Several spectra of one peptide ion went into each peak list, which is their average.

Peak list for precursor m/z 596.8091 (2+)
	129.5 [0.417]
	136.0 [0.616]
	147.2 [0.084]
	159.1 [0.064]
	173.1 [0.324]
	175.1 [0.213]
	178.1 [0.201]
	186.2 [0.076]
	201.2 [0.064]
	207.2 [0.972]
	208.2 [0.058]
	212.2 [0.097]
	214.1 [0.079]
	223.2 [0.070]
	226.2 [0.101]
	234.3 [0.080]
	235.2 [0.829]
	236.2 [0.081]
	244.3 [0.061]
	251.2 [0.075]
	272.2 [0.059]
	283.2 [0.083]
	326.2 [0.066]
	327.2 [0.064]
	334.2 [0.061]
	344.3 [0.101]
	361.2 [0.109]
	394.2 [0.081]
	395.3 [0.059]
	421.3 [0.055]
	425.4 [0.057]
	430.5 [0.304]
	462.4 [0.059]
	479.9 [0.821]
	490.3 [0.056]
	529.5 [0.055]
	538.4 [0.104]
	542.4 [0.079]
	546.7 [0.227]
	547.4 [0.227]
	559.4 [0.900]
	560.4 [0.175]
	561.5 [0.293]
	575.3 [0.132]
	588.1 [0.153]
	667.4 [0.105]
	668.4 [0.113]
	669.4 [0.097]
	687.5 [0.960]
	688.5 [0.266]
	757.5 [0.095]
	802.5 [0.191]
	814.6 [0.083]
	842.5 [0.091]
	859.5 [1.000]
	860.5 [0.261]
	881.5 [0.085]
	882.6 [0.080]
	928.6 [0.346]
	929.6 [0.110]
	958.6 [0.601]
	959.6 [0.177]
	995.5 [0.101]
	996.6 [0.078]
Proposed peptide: AYVGDKPTWR, 0.99
Molecular formula: C55H81N15O15; Calculated mass: 1191.6037 Da; Order taken from the database: none
Assigned peaks: Y immonium at 136.0; W immonium at 159.1; y1 at 175.1; a2 at 207.2; b2 at 235.2; b3 at 334.2; y5²⁺ or y2-NH3 at 344.3; y2 at 361.2; y7-H2O²⁺ at 421.3; y7²⁺ at 430.5; y3 at 462.4; y8²⁺ at 479.9; y4-NH3 at 542.4; y4 at 559.4; y4 iso1 at 560.4; y9²⁺ at 561.5; precursor-H2O²⁺ at 588.1; y5 at 687.5; y5 iso1 at 688.5; y6 at 802.5; b8-H2O at 814.6; y7-NH3 at 842.5; y7 at 859.5; y7 iso1 at 860.5; y8 at 958.6; y8 iso1 at 959.6

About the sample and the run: Biological source: Zea mays. Fragmentation type: HCD. The fragment scans are low resolution (about ±0.5 m/z).